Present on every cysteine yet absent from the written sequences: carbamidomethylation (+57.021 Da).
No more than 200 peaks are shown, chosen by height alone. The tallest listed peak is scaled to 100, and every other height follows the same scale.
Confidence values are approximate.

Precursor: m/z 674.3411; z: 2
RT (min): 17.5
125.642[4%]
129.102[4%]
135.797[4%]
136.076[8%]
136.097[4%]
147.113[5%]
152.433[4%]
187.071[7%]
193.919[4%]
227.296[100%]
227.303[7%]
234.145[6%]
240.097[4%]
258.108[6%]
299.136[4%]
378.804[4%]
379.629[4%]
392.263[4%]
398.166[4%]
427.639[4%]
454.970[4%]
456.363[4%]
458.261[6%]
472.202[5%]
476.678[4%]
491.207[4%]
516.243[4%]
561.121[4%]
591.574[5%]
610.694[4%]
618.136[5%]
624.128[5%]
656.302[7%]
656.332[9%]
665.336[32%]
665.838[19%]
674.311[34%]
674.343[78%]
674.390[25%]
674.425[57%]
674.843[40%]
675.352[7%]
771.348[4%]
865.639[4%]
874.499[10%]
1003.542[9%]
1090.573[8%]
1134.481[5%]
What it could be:
  EGASEEEIRLSK (99%)
Formula: C55H94N16O23 | Theoretical neutral mass: 1346.6678 Da | Mass error: -0.1 ppm | Explained intensity: 39% | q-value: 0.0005 | Protein: Liver carboxylesterase 1 (CES1, P23141) | Protein positions: 483-494
Ions assigned:
129.102,y1-H2O
147.113,y1
187.071,b2
234.145,y2
240.097,b3-H2O
258.108,b3
665.336,precursor-H2O++
665.838,precursor-H2O++ iso1
674.343,precursor++
674.843,precursor++ iso1
874.499,y7
1003.542,y8
1090.573,y9

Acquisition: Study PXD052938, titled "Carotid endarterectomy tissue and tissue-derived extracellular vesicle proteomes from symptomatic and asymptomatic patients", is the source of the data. Sample source (organism): Homo sapiens. The protein sample was treated with trypsin for digestion. Instrument: Orbitrap Exploris 480; fragmentation: HCD.